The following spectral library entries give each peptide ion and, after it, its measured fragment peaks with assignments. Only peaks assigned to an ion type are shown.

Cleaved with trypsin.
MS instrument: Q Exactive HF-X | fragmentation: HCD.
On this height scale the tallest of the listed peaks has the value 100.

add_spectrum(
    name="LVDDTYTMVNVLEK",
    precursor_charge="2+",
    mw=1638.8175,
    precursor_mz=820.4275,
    mz_array=[129.104, 130.088, 136.078, 147.115, 185.168, 213.163, 215.142, 243.137, 258.147, 276.159, 313.192, 314.103, 328.191, 330.132, 332.113, 342.208, 389.245, 431.186, 443.216, 444.231, 488.316, 544.271, 602.360, 701.431, 832.472, 933.520, 1096.588, 1197.630, 1312.659, 1409.693, 1427.695],
    intensity_array=[8, 4, 13, 9, 100, 40, 9, 15, 7, 8, 7, 7, 10, 5, 14, 12, 14, 4, 7, 4, 7, 6, 20, 15, 19, 40, 25, 11, 7, 5, 31],
    label=["y(1)-H2O", "y(1)-NH3", "imm. Y", "y(1)", "a(2)", "b(2)", "internal LE-CO", "internal LE", "y(2)-H2O", "y(2)", "internal VNV", "internal DDT-H2O", "b(3)", "internal VDD", "internal DDT", "internal VLE", "y(3)", "internal VDDT", "b(4)", "internal MVNV", "y(4)", "b(5)", "y(5)", "y(6)", "y(7)", "y(8)", "y(9)", "y(10)", "y(11)", "y(12)-H2O", "y(12)"]
)
Conf.: 99%